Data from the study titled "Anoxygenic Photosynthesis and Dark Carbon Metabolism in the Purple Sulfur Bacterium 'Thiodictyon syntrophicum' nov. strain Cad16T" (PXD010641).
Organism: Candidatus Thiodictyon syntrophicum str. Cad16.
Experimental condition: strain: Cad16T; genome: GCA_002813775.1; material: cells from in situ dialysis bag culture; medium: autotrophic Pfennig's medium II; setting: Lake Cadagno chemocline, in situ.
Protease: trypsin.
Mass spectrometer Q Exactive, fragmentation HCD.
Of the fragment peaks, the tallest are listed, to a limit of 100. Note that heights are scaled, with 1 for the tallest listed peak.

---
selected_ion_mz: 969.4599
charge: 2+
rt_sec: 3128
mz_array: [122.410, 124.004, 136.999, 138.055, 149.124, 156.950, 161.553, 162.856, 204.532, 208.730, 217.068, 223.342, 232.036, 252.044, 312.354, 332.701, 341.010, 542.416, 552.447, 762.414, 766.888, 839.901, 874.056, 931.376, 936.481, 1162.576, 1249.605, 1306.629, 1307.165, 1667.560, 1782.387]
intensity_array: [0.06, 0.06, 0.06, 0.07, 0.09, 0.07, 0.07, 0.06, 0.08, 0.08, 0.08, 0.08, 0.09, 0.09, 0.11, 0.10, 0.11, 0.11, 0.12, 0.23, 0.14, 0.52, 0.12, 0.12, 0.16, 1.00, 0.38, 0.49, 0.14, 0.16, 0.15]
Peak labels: 762.41 -> y6 | 936.48 -> y8 | 1162.58 -> y10 | 1249.61 -> y11 | 1306.63 -> y12 | 839.90 -> y16(2+)
Likeliest peptide: SATPSSTGSPESSPFTLER
Assignment confidence: 90%
Chemical formula: C81H128N22O33
Mass error: +2.0 ppm
Cleavages seen: 6 of 18
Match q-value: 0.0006
Protein match: Heterodisulfide reductase (THSYN_28100, A0A2K8UG07)
Protein positions: 2-20
Order taken from the database: S1-T3, P4-T7, P10-E11, P14-R19